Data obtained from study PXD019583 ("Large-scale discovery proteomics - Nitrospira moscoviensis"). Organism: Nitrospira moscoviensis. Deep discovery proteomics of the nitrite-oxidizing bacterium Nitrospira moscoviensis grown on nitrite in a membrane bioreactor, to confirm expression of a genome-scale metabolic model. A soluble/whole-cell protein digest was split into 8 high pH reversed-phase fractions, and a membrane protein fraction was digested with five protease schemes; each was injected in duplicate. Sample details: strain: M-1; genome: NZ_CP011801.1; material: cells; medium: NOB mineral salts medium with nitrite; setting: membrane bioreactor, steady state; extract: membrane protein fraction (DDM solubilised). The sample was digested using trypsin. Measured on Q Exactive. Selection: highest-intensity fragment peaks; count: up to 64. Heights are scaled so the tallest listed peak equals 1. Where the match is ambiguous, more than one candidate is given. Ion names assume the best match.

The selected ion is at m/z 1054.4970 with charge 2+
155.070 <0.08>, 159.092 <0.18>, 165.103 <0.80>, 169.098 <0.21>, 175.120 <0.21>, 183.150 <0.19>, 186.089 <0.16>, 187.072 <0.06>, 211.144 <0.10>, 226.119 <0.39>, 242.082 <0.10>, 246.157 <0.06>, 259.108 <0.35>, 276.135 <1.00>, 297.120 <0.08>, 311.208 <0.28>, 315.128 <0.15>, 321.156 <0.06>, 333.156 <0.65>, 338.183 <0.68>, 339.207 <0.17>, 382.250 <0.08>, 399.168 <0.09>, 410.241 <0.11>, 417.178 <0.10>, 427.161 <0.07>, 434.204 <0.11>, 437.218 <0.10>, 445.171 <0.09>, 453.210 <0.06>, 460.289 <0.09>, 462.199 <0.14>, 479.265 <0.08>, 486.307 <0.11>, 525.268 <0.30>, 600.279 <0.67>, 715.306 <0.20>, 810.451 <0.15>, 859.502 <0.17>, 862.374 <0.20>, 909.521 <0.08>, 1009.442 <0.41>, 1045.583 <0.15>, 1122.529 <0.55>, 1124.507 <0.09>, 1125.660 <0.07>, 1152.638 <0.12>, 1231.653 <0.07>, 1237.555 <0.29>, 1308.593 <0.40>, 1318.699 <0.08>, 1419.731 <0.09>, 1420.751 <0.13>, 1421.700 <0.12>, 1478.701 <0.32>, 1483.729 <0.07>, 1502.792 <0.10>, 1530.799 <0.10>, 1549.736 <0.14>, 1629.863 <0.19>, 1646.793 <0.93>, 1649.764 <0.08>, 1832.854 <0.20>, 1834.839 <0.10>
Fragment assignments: 338.183 [y2 +RY], 453.210 [y3 +D], 600.279 [y4 +F], 715.306 [y5 +D], 862.374 [y6 +F], 1009.442 [y7 +F], 1122.529 [y8 +I], 1237.555 [y9 +D], 1308.593 [y10 +A], 1478.701 [y12 +GL], 1549.736 [y13 +A], 1646.793 [y14 +P], 1832.854 [y16 +GE], 276.135 [b2 +FQ], 333.156 [b3 +G], 462.199 [b4 +E], 321.156 [y2-NH3], 259.108 [b2-NH3], 445.171 [b4-NH3], 434.204 [a4], 169.098 [PA internal], 186.089 [QG internal], 187.072 [GE internal], 226.119 [PAG internal], 297.120 [QGE-H2O internal], 315.128 [QGE internal], 410.241 [PAGLA internal], 525.268 [PAGLAD internal]
Best candidate: FQGEPAGLADIFFDFDRY
Reliability: 0.99
Elemental formula: C100H134N22O29; Calculated monoisotopic mass: 2106.9687 Da; Mass error: +5.1 ppm; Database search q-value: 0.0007; From protein: Peptidoglycan-associated lipoprotein (pal, A0A0K2GHI1); Termini: one end was not made by the enzyme